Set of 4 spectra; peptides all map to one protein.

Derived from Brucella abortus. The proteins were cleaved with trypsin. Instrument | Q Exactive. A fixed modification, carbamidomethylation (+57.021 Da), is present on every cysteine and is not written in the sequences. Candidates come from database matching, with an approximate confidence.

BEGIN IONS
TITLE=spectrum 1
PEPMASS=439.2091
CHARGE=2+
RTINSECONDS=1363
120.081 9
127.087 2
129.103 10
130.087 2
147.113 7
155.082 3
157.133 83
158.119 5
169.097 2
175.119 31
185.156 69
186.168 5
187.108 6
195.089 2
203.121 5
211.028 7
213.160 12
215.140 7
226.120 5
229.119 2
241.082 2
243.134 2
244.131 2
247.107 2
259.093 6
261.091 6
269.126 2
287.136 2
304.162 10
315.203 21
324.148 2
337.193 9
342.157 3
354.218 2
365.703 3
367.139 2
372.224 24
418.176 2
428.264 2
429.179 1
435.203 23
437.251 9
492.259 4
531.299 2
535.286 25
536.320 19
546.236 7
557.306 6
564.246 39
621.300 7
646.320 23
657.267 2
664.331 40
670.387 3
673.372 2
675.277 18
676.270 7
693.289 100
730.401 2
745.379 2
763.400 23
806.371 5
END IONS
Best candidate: ALEEMER
Estimated probability: 99%
Not ruled out: none in contention
Explained peaks:
* 175.119 = y1 +R
* 304.162 = y2 +E
* 435.203 = y3 +M
* 564.246 = y4 +E
* 693.289 = y5 +E
* 806.371 = y6 +L
* 287.136 = y2-NH3
* 418.176 = y3-NH3
* 546.236 = y4-H2O
* 675.277 = y5-H2O
* 157.133 = a2
* 215.140 = int(LE-CO)
* 241.082 = int(EE-H2O)
* 243.134 = int(LE)
* 259.093 = int(EE)
* 261.091 = int(EM)
Probably mixed in: IVEYGPAK (2+), giving y1 147.113, b2 213.160, y3 315.203, y4 372.224, y5 535.286, y6 664.331, y7 763.400

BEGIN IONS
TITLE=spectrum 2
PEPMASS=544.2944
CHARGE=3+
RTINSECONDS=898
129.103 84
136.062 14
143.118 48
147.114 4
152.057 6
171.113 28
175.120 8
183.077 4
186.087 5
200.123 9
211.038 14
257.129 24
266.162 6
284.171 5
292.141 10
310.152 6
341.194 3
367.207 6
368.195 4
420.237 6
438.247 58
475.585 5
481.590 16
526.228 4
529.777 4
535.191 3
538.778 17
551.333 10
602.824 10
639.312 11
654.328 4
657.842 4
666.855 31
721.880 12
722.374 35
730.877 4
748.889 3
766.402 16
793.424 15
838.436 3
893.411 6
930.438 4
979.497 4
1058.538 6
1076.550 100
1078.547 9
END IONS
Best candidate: VAQGAKPGEGGQLPGHK
Estimated probability: 99%
Not ruled out: none in contention
Explained peaks:
* 147.114 = y1 +K
* 284.171 = y2 +H
* 341.194 = y3 +G
* 438.247 = y4 +P
* 551.333 = y5 +L
* 793.424 = y8 +GGQ
* 979.497 = y10 +GE
* 1076.550 = y11 +P
* 538.778 = y11^2
* 602.824 = y12^2 +K
* 666.855 = y14^2 +GA
* 730.877 = y15^2 +Q
* 766.402 = y16^2 +A
* 171.113 = b2 +VA
* 838.436 = b9
* 129.103 = y1-H2O
* 266.162 = y2-H2O
* 420.237 = y4-H2O
* 1058.538 = y11-H2O
* 529.777 = y11-H2O^2
* 657.842 = y14-H2O^2
* 721.880 = y15-H2O^2
* 722.374 = y15-NH3^2
* 143.118 = a2
* 186.087 = int(QG)
* 292.141 = int(PGH)
* 526.228 = int(PGEGGQ)

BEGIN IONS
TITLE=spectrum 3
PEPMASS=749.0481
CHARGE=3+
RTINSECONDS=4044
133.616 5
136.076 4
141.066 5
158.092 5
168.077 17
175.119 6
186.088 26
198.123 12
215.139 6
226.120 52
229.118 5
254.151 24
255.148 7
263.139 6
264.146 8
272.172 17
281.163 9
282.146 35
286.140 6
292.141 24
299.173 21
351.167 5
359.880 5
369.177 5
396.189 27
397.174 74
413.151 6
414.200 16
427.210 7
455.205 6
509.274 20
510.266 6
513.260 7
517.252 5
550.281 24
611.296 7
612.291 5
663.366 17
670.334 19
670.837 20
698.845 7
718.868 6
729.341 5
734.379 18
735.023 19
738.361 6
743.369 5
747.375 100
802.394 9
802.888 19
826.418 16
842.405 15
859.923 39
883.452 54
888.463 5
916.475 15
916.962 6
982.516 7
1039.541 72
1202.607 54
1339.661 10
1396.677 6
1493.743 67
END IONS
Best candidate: QGIDLPQPGHYGVGYIFMPR
Estimated probability: 99%
Not ruled out: none in contention
Explained peaks:
* 175.119 = y1 +R
* 272.172 = y2 +P
* 550.281 = y4 +FM
* 663.366 = y5 +I
* 883.452 = y7 +GY
* 982.516 = y8 +V
* 1039.541 = y9 +G
* 1202.607 = y10 +Y
* 1339.661 = y11 +H
* 670.334 = y11^2
* 1396.677 = y12 +G
* 698.845 = y12^2
* 1493.743 = y13 +P
* 747.375 = y13^2
* 859.923 = y15^2 +PQ
* 916.475 = y16^2 +L
* 186.088 = b2 +QG
* 299.173 = b3 +I
* 414.200 = b4 +D
* 255.148 = y2-NH3
* 802.888 = y14-NH3^2
* 168.077 = b2-H2O
* 281.163 = b3-H2O
* 282.146 = b3-NH3
* 396.189 = b4-H2O
* 397.174 = b4-NH3
* 509.274 = b5-H2O
* 734.379 = b7-H2O
* 888.463 = b9-H2O
* 513.260 = b10-H2O^2
* 158.092 = a2
* 743.369 = precursor-NH3^3
* 198.123 = int(PQ-CO)
* 226.120 = int(PQ)
* 229.118 = int(ID)
* 286.140 = int(GID)
* 292.141 = int(PGH)
* 455.205 = int(PGHY)
* 517.252 = int(PQPGH)
* 611.296 = int(PGHYGV)
* 136.076 = immonium Y
* 670.837 = y11^2 isotope

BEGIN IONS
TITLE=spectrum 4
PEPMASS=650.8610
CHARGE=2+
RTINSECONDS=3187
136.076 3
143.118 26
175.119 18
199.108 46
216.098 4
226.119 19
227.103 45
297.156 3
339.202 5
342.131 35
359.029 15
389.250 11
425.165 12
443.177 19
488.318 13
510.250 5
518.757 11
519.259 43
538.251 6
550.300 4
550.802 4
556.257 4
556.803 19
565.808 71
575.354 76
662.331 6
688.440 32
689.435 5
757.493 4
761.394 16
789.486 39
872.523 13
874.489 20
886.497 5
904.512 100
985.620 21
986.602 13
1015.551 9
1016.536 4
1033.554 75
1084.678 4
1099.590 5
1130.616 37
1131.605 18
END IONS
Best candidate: GLPEDTISVTLR
Estimated probability: 99%
Not ruled out: none in contention
Explained peaks:
* 175.119 = y1 +R
* 389.250 = y3 +TL
* 488.318 = y4 +V
* 575.354 = y5 +S
* 688.440 = y6 +I
* 789.486 = y7 +T
* 904.512 = y8 +D
* 1033.554 = y9 +E
* 1130.616 = y10 +P
* 565.808 = y10^2
* 886.497 = y8-H2O
* 1015.551 = y9-H2O
* 1016.536 = y9-NH3
* 556.803 = y10-H2O^2
* 143.118 = a2
* 199.108 = int(PE-CO)
* 227.103 = int(PE)
* 342.131 = int(PED)
* 443.177 = int(PEDT)

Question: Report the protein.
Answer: Glutamate synthase [NADPH] large chain (gltB, Q57A29).